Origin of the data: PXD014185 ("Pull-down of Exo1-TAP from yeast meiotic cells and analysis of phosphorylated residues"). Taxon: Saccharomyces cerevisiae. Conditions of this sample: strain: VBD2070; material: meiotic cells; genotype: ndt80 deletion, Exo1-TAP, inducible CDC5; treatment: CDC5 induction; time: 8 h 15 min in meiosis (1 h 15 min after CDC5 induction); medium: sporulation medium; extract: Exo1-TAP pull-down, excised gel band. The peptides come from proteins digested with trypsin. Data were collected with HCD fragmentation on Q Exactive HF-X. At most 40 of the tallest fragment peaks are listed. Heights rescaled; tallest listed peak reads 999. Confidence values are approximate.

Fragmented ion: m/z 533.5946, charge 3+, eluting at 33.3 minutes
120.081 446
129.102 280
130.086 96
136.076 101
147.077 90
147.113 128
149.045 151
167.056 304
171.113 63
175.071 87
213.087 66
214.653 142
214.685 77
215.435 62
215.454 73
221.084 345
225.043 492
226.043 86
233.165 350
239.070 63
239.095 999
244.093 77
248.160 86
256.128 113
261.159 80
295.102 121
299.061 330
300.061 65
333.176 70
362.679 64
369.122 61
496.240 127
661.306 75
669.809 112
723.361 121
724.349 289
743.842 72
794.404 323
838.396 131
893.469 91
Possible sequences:
1) LFNEEKNPSEYTK | very likely, 90%
Monoisotopic mass: 1597.7624 Da
Mass error: -0.3 ppm
Intensity explained: 31%
Bond coverage: 5 of 12
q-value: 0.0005
From protein: Uncharacterized protein YMR196W (YMR196W, Q04336)
Position in protein: 304-316
Peaks accounted for: imm(F) at 120.08, y1-H2O at 129.10, y1-NH3 at 130.09, imm(Y) at 136.08, y1 at 147.11, a2 at 233.17, y2 at 248.16, b2 at 261.16, y6++ at 362.68, y11++ at 669.81, y6 at 724.35, y7 at 838.40
Apparently also in the isolation window: SSVANIYEGK [z=2] - b2 at 175.07, y3 at 333.18, y4 at 496.24, y6 at 723.36, y7 at 794.40, y8 at 893.47